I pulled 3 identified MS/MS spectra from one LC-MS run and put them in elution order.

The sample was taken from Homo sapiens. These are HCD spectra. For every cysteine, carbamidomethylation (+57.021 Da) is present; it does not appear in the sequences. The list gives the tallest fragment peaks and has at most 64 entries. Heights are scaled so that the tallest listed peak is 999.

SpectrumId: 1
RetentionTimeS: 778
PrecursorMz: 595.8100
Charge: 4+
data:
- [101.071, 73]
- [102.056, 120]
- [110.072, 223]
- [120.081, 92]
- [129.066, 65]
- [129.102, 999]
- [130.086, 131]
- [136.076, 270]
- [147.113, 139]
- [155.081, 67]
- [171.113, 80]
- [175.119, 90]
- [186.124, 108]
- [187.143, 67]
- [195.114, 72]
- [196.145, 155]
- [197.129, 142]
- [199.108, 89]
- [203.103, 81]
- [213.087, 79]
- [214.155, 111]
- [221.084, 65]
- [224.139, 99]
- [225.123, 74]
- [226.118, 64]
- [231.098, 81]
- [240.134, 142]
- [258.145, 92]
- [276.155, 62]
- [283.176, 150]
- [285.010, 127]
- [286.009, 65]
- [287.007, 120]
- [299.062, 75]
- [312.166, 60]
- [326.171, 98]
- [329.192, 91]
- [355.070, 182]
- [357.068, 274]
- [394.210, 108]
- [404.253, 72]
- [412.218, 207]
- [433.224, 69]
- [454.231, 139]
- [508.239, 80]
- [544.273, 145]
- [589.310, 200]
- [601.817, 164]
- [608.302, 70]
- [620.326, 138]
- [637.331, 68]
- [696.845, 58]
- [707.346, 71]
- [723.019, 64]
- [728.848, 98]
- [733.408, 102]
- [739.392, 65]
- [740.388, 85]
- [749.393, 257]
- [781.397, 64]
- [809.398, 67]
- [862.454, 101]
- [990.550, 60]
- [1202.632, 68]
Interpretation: QLTEPGKEPPTPDKEISEKEK
Posterior probability: 90%
Bonds covered: 9 of 20
From protein: Protein ERGIC-53 (LMAN1, P49257)
Residues whose order the peaks leave open: Q1-E8, P9-T11, P12-D13, S17-E18
Fragment ions: 147.113: y1; 276.155: y2; 404.253: y3; 620.326: y5; 733.408: y6; 862.454: y7; 990.550: y8; 1202.632: y10; 601.817: y10²⁺; 749.393: y13²⁺; 129.102: y1-H2O; 130.086: y1-NH3; 258.145: y2-H2O; 740.388: y13-H2O²⁺; 224.139: b2-H2O; 225.123: b2-NH3; 326.171: b3-NH3; 454.231: b4-H2O; 608.302: b6-H2O; 433.224: b8-H2O²⁺; 101.071: a1; 214.155: a2; 283.176: int. PGK; 412.218: int. EPGK; 508.239: int. PPTPD; 102.056: immonium E

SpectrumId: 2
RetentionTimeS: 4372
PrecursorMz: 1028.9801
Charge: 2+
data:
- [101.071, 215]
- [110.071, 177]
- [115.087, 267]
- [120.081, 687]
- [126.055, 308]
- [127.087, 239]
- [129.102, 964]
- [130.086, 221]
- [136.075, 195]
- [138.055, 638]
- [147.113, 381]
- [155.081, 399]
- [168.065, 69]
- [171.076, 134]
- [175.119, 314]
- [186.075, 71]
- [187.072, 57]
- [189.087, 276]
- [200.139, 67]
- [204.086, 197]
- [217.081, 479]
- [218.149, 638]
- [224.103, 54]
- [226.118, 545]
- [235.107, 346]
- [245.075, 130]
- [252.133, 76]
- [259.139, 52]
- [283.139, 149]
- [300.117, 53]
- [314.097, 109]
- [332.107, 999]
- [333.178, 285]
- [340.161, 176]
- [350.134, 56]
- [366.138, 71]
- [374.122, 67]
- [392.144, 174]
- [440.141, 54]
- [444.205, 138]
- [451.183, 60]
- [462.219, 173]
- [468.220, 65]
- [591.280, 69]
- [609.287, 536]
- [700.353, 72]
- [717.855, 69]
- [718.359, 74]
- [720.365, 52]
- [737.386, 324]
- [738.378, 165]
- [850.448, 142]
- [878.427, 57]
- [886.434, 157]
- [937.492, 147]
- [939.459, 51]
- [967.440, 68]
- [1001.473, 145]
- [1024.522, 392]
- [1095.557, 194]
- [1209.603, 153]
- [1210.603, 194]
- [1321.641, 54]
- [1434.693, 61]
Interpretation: SEDFSGPQNASSLKFEDAK
Posterior probability: 99%
Bonds covered: 13 of 18
From protein: Calpastatin (CAST, P20810)
Residues whose order the peaks leave open: S1-E2, F4-G6, P7-Q8, S12-L13
Fragment ions: 147.113: y1; 218.149: y2; 333.178: y3; 462.219: y4; 609.287: y5; 737.386: y6; 937.492: y8; 1024.522: y9; 1095.557: y10; 1209.603: y11; 717.855: y13²⁺; 217.081: b2; 332.107: b3; 129.102: y1-H2O; 130.086: y1-NH3; 200.139: y2-H2O; 444.205: y4-H2O; 591.280: y5-H2O; 720.365: y6-NH3; 314.097: b3-H2O; 189.087: a2; 127.087: int. GP-CO; 155.081: int. GP; 187.072: int. DA; 226.118: int. PQ; 235.107: int. FS; 245.075: int. ED; 283.139: int. GPQ; 340.161: int. PQN; 350.134: int. DFS; 392.144: int. EDF; 101.071: immonium Q; 120.081: immonium F; 718.359: y13²⁺ M+1; 1210.603: y11 M+1

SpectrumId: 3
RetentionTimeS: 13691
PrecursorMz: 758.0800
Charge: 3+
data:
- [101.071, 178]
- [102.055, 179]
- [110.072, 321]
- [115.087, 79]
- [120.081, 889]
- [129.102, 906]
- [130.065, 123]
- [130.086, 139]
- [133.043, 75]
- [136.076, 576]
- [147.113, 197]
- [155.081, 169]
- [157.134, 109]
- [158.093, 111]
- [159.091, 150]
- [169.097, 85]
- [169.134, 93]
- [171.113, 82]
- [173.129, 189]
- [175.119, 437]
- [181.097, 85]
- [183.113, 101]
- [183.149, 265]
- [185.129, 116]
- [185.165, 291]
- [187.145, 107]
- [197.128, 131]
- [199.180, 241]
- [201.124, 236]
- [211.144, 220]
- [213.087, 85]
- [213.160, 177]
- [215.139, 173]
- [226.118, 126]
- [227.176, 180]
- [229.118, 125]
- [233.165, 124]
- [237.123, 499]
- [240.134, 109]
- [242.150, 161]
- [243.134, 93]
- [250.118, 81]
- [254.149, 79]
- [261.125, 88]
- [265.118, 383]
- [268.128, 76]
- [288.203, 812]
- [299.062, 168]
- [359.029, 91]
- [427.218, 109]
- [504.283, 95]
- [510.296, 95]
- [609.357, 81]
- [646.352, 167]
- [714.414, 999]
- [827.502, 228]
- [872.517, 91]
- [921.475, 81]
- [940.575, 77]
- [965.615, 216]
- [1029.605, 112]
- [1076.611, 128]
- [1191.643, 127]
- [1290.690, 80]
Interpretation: TYLPTSPLLADCIIPITDIR
Posterior probability: 90%
Bonds covered: 7 of 19
From protein: Nardilysin (NRDC, O43847)
Residues whose order the peaks leave open: T1-Y2, L3-C12, P15-I16, T17-D18
Fragment ions: 175.119: y1; 288.203: y2; 504.283: y4; 714.414: y6; 827.502: y7; 940.575: y8; 265.118: b2; 158.093: y1-NH3; 237.123: a2; 427.218: int. PITD; 510.296: int. PLLAD; 609.357: int. PTSPLL; 133.043: immonium C(cam); 136.076: immonium Y